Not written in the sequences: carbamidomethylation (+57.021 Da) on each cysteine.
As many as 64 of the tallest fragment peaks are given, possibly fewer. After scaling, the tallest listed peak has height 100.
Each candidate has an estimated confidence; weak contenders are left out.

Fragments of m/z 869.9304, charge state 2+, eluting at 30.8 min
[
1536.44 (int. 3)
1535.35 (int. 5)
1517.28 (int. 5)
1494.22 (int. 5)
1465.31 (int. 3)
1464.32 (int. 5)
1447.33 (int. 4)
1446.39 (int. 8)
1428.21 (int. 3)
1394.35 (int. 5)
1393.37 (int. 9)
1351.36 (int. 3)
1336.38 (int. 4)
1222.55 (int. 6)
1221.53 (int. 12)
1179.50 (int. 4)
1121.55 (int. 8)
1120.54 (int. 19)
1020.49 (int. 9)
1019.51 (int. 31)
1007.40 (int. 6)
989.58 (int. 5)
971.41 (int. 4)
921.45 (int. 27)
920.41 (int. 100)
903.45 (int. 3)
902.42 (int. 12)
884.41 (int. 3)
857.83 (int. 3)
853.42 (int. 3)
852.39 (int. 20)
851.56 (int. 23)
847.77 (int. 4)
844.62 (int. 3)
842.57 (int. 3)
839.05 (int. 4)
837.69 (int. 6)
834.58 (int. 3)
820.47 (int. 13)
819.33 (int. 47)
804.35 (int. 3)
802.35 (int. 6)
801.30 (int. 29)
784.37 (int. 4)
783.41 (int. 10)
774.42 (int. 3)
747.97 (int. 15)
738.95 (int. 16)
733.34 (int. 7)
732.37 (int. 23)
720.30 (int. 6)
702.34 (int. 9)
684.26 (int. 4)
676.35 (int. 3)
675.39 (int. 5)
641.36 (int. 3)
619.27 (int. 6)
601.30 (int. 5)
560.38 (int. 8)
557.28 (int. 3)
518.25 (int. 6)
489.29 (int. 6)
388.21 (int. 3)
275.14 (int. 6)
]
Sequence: MLTGDTTVTSGDATIAGK
Estimated confidence: 0.99
Alternative assignments: none close
Modifications: none | Elemental formula: C71H123N19O29S | Theoretical neutral mass: 1737.8455 Da | Error: +0.4 ppm | Intensity explained: 68% | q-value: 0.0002 | Precursor neutral mass: 1737.846 Da
Explained peaks: y3 (275.14), y4 (388.21), y5 (489.29), b5 (518.25), y6 (560.38), b6-H2O (601.30), b6 (619.27), y7 (675.39), y7 13C (676.35), b7-H2O (702.34), b7 (720.30), y8 (732.37), y8 13C (733.34), y16-H2O++ (738.95), y16++ (747.97), b8-H2O or y9-H2O (801.30), y17++ (804.35), b8 or y9 (819.33), b9-H2O or y10-H2O (902.42), y10 (920.41), y10 13C (921.45), b10 (1007.40), y11 (1019.51), y11 13C (1020.49), y12 (1120.54), y12 13C (1121.55), b12 (1179.50), y13 (1221.53)

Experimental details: This sample is of Rattus norvegicus origin. Experimental condition: strain: Brown Norway; material: retina. Proteins were cut into peptides with trypsin. The data come from LTQ Orbitrap Velos. Low-resolution MS/MS; allow 0.5 m/z on fragment masses.